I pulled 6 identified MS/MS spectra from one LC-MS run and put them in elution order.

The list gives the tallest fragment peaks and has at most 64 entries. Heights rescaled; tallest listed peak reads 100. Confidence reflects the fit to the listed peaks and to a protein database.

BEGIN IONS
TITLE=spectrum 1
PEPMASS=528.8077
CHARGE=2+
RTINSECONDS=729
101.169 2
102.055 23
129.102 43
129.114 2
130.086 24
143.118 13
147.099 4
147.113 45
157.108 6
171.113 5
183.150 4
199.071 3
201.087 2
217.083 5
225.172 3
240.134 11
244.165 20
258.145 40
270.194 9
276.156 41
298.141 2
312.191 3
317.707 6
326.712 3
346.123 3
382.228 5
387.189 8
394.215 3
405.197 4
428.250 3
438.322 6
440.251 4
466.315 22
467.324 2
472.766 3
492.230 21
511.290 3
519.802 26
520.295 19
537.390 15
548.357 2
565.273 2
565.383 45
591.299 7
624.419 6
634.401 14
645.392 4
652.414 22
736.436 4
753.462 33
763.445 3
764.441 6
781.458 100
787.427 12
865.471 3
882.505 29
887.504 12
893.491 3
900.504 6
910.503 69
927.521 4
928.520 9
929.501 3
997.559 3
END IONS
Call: RLPVVSEEK (near certain)
Monoisotopic mass: 1055.5975 Da; Share of listed intensity explained: 83%; Stretches of unproven order: P3-V4
Peaks accounted for:
immonium E: 102.055
y1-H2O+: 129.102
a1+: 129.114
y1-NH3+: 130.086
y1+: 147.113
SE-H2O internal: 199.071
SE internal: 217.083
y2-H2O+: 258.145
b2+: 270.194
y2+: 276.156
b6-H2O++: 317.707
b6++: 326.712
SEE internal: 346.123
b7-H2O++: 382.228
y3-H2O+: 387.189
y7++: 394.215
y3+: 405.197
a4+: 438.322
b4+: 466.315
y4+: 492.230
prec-H2O++: 519.802
prec-NH3++: 520.295
a5+: 537.390
b5-NH3+: 548.357
b5+: 565.383
y5+: 591.299
a6+: 624.419
b6-H2O+: 634.401
b6+: 652.414
a7+: 753.462
b7-H2O+: 763.445
b7+: 781.458
y7+: 787.427
a8+: 882.505
y8+: 900.504
b8+: 910.503

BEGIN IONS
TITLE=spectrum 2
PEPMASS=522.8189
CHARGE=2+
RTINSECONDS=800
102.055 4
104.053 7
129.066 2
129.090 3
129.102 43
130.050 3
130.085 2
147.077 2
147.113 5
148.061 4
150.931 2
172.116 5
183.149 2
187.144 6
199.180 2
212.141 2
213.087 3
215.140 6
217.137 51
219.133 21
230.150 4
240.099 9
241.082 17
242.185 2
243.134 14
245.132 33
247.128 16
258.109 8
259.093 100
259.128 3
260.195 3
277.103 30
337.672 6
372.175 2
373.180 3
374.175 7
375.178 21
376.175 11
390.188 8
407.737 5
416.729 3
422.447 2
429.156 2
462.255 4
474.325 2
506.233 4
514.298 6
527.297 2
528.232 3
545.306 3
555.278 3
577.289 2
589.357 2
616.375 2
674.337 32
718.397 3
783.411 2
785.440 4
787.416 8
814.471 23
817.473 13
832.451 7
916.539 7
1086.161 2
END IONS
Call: KVVEDTIIK (very likely)
Monoisotopic mass: 1043.6227 Da; Share of listed intensity explained: 16%; Stretches of unproven order: T6-I7
Peaks accounted for:
immonium E: 102.055
y1-H2O+: 129.102
y1-NH3+: 130.085
y1+: 147.113
y2-H2O+: 242.185
y2+: 260.195
y4+: 474.325
prec-NH3++: 514.298
y5+: 589.357
y6+: 718.397
b7+: 785.440
y7+: 817.473
y8+: 916.539

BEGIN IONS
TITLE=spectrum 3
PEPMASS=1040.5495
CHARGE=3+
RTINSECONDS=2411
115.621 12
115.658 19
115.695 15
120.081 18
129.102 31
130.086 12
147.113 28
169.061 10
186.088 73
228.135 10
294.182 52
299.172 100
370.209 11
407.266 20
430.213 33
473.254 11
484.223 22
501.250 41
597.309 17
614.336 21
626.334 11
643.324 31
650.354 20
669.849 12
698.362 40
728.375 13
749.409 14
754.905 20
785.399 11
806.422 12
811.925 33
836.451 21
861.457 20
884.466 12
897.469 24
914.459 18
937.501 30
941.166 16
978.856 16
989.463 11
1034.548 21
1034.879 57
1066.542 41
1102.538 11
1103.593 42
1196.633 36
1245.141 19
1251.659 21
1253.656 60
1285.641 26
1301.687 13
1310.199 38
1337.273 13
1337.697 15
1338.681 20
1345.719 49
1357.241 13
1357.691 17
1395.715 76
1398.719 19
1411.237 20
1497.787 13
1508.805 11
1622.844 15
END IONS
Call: ANLMALNWKNEIVNIGSGKETSVNELFK (near certain)
Monoisotopic mass: 3118.6121 Da; Share of listed intensity explained: 85%; Stretches of unproven order: A1-N2, K9-E11, G18-K19, S22-V23, N24-E25
Peaks accounted for:
immonium F: 120.081
y1-H2O+: 129.102
y1-NH3+: 130.086
y1+: 147.113
b2-NH3+: 169.061
b2+: 186.088
NL internal: 228.135
y2+: 294.182
b3+: 299.172
y3+: 407.266
b4+: 430.213
a5+: 473.254
b5-NH3+: 484.223
b5+: 501.250
b6-NH3+: 597.309
b6+: 614.336
y11++: 626.334
b11++: 643.324
y5+: 650.354
y12++: 669.849
y13++: 698.362
b7+: 728.375
y14++: 754.905
b14++: 806.422
y15++: 811.925
y7+: 836.451
y16++: 861.457
b8+: 914.459
y8+: 937.501
y26+++: 978.856
prec-H2O+++: 1034.548
prec-NH3+++: 1034.879
y9+: 1066.542
y20++: 1103.593
y21++: 1196.633
y22-NH3++: 1245.141
y11+: 1251.659
y22++: 1253.656
b11+: 1285.641
y23-NH3++: 1301.687
y23++: 1310.199
y24++: 1345.719
y13+: 1395.715
b12+: 1398.719
y25++: 1411.237
b13+: 1497.787
y14+: 1508.805
y15+: 1622.844

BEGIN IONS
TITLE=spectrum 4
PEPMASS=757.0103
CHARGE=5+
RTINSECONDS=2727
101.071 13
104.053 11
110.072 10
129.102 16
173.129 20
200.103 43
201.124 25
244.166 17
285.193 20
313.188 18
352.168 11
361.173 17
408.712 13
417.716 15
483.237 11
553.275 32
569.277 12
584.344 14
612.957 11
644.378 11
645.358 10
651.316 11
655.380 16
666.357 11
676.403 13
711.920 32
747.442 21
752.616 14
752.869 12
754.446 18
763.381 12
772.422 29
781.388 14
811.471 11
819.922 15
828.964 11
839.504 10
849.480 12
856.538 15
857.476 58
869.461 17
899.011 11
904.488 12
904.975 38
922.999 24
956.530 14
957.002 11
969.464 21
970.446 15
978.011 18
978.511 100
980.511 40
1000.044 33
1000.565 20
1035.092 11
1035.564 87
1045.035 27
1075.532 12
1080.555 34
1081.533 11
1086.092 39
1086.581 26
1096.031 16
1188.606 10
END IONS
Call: GKDVAIAVIAKGDLAAQAEDMGLTVIRQEELEELGK (very likely)
Monoisotopic mass: 3779.9979 Da; Share of listed intensity explained: 30%; Stretches of unproven order: G1-I6, I9-L14, T24-K36
Peaks accounted for:
immonium Q: 101.071
immonium M: 104.053
y1-H2O+: 129.102
b6+: 584.344
b7+: 655.380
b14++: 676.403
b15++: 711.920
b16++: 747.442
b8+: 754.446
y20+++: 763.381
y13++: 772.422
b17++: 811.471
y14++: 828.964
y15++: 857.476
y16++: 922.999
y17++: 980.511
y18++: 1045.035
y19++: 1080.555
Probably co-isolated: GAAIFAVLKGALDAGMDIPHGDK [z=3] - b3+ 200.103, b4+ 313.188, y5+ 553.275, y6+ 666.357, y7+ 781.388

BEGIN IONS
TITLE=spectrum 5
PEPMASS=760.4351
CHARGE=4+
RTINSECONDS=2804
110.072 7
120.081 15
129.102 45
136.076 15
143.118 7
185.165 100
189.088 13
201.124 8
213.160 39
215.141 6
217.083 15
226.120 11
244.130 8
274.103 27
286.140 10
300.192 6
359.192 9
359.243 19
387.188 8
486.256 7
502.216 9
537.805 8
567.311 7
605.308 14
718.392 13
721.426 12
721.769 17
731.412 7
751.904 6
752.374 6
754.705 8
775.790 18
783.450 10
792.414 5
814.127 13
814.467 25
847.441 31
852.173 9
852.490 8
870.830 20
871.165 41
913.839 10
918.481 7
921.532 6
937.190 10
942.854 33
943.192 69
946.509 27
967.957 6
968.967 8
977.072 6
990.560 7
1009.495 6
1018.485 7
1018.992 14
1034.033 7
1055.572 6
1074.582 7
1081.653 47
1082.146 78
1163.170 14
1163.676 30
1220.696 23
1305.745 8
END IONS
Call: VISEGIDYPILRPLIGLDKVEIMDIAR (near certain)
Monoisotopic mass: 3037.6886 Da; Share of listed intensity explained: 74%; Stretches of unproven order: V1-I2, P9-D18, M23-D24, I25-R27
Peaks accounted for:
immonium Y: 136.076
a2+: 185.165
SE-CO internal: 189.088
IS internal: 201.124
b2+: 213.160
SE internal: 217.083
DK internal: 244.130
SEG internal: 274.103
GID internal: 286.140
b3+: 300.192
y3+: 359.243
ISEG internal: 387.188
b5+: 486.256
y9++: 537.805
y5+: 605.308
y6+: 718.392
y19+++: 721.426
y20+++: 775.790
y21+++: 814.127
y21+++ isotope: 814.467
y7+: 847.441
y23+++: 870.830
y23+++ isotope: 871.165
y24+++: 913.839
y25+++: 942.854
y25+++ isotope: 943.192
y8+: 946.509
y9+: 1074.582
y19++: 1081.653
y19++ isotope: 1082.146
y20++: 1163.170
y20++ isotope: 1163.676
y21++: 1220.696
y23++: 1305.745

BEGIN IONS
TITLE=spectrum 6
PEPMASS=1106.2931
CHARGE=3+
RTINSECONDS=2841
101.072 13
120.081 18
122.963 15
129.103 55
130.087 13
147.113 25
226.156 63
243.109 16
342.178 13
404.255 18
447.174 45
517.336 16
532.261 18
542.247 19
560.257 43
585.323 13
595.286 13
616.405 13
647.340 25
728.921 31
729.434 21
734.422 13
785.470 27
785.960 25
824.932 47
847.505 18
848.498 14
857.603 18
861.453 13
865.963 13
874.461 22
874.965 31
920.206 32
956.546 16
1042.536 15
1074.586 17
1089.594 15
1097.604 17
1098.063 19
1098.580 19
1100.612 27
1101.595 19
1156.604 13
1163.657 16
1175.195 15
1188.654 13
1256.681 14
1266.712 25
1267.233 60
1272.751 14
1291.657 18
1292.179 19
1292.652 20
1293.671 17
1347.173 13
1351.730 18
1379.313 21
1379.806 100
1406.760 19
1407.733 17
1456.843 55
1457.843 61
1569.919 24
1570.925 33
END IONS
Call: TTDELPKPSPNLINQVIGQDEAVKIVLSAVK (very likely)
Monoisotopic mass: 3315.8290 Da; Share of listed intensity explained: 50%; Stretches of unproven order: T1-E4, P6-K7, P8-L12, N14-Q15, G18-I25, S28-V30
Peaks accounted for:
immonium Q: 101.072
y1-H2O+: 129.103
y1-NH3+: 130.087
y1+: 147.113
NQV internal: 342.178
y4+: 404.255
b4+: 447.174
y5+: 517.336
a5+: 532.261
b5-H2O+: 542.247
b5+: 560.257
y6+: 616.405
b12++: 647.340
y14++: 728.921
y15++: 785.470
b15++: 824.932
b16-NH3++: 865.963
b16++: 874.461
b16++ isotope: 874.965
prec-NH3+++: 1100.612
y24++: 1266.712
b12+: 1293.671
y26++: 1379.313
b13+: 1406.760
y14+: 1456.843
y14+ isotope: 1457.843
y15+: 1569.919
y15+ isotope: 1570.925

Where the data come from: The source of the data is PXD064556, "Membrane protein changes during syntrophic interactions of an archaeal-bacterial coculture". Species in the dataset: Nitratidesulfovibrio vulgaris str. Hildenborough and Methanococcus maripaludis S2. The study examines how membrane proteins change when the methanogenic archaeon Methanococcus maripaludis grows in syntrophic coculture with the bacterium Desulfovibrio vulgaris. Monocultures of each partner and cocultures were grown anaerobically in CCMA medium to stationary phase, in 5 biological replicates each, and analysed by label-free proteomics. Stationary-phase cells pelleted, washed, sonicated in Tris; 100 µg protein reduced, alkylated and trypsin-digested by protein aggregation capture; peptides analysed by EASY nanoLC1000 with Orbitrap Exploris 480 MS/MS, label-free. Sample details: treatment: monoculture; material: whole cells; medium: CCMA medium, anaerobic, 37 °C; time: stationary phase. Peptides were generated by digestion with trypsin. Instrument = Orbitrap Exploris 480; fragmentation = HCD.